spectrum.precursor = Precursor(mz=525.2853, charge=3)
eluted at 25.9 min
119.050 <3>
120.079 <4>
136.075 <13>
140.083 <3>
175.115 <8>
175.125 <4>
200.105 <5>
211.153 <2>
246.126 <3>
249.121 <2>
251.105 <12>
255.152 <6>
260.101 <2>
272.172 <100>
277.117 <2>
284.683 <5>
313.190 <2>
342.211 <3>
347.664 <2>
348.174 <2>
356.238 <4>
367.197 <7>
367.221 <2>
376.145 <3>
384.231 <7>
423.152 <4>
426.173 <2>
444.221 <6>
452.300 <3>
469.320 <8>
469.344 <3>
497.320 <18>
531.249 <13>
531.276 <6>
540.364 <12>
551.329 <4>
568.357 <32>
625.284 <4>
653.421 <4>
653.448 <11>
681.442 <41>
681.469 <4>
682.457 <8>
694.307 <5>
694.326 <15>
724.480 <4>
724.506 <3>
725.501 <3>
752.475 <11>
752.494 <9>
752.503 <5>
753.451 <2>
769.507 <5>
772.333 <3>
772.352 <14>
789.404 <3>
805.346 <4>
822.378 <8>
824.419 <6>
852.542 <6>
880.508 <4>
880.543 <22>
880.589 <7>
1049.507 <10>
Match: RVQIALAQYSGDPR [0.99]
Modifications: none
Molecular formula: C68H112N22O21
Mass error: -2.0 ppm
Bonds covered: 9 of 13
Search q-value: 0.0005
Protein: Collagen alpha-1(XII) chain (Col12a1, Q60847)
Protein positions: 1235-1248
Taxon: Mus musculus
Measured neutral mass: 1572.834 Da
Order taken from the database: R1-Q3, G11-D12, P13-R14
Peak assignments: 272.172 = y2; 444.221 = y4; 531.249 = y5; 694.307 = y6; 347.664 = y6(2+); 822.378 = y7; 384.231 = b3; 497.320 = b4; 568.357 = b5; 284.683 = b5(2+); 681.442 = b6; 752.475 = b7; 880.543 = b8; 805.346 = y7-NH3; 120.079 = b2-NH3(2+); 551.329 = b5-NH3; 356.238 = a3; 540.364 = a5; 653.448 = a6; 724.480 = a7; 852.542 = a8; 200.105 = AQ internal; 313.190 = QIA internal; 423.152 = YSGD internal; 136.075 = imm(Y)

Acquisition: The sample originates from Mus musculus. enzyme=trypsin. Analysis was carried out on TripleTOF 5600.